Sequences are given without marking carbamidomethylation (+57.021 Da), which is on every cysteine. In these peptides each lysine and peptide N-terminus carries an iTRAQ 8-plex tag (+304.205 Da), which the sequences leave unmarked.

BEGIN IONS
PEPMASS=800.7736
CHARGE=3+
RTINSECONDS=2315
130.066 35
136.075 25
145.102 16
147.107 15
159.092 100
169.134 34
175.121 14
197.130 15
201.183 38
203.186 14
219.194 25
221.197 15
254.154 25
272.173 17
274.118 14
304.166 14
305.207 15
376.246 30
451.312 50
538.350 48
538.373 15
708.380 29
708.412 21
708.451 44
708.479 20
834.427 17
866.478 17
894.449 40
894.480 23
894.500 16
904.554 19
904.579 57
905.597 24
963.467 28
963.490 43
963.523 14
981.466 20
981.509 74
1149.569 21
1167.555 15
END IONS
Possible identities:
- ASTSGWSWISEPVGISK | secure, 99%
Theoretical neutral mass: 2399.2946 Da; Precursor error: +1.8 ppm; Intensity explained: 52%; Bond coverage: 9 of 16; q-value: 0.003; Peptide ends: one end was not made by the enzyme; Residues whose order the peaks leave open: S2-G5, I9-E11, P12-V13, G14-I15
Peak labels: 159.092 imm W, 274.118 internal WS, 376.246 b1, 451.312 y1, 538.350 y2, 708.380 b5, 708.451 y4, 866.478 y13-H2O++, 894.449 b6, 904.579 y6, 963.490 b7-H2O, 981.509 b7, 1149.569 b8-H2O, 1167.555 b8

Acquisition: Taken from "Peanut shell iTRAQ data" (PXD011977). Organism: Arachis hypogaea. Sample conditions: run type: fraction series; material: shell; extract: high-pH reversed-phase peptide fraction; itraq channels: mixed treatment conditions. The protease here was trypsin. Source instrument: TripleTOF 5600.